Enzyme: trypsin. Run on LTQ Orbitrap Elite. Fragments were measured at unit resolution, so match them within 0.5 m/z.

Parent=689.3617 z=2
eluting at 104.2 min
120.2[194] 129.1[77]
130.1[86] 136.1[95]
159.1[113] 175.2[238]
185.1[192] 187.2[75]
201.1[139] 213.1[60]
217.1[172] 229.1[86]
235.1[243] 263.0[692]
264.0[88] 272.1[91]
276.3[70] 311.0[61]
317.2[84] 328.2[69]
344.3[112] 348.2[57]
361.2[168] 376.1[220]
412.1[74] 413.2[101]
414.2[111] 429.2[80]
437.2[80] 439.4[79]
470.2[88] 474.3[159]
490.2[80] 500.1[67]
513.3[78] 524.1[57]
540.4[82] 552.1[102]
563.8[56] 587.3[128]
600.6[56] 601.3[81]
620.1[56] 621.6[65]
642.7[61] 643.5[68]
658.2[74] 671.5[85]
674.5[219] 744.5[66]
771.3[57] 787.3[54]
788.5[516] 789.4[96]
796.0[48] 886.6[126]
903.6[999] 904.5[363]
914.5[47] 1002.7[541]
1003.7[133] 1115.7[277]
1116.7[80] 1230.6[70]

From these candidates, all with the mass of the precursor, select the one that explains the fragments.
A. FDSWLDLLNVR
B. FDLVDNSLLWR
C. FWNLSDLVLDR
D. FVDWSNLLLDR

Choose B, FDLVDNSLLWR.

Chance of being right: 99%
Fragment matches:
159.1	Imm-W
175.2	y1
235.1	a2
263.0	b2
344.3	y2-NH3
348.2	a3
361.2	y2
376.1	b3
474.3	y3
587.3	y4
674.5	y5
788.5	y6
789.4	y6 isotope
886.6	b8-H2O or y7-NH3
903.6	y7
1002.7	y8
1003.7	y8 isotope
1115.7	y9
1116.7	y9 isotope
1230.6	y10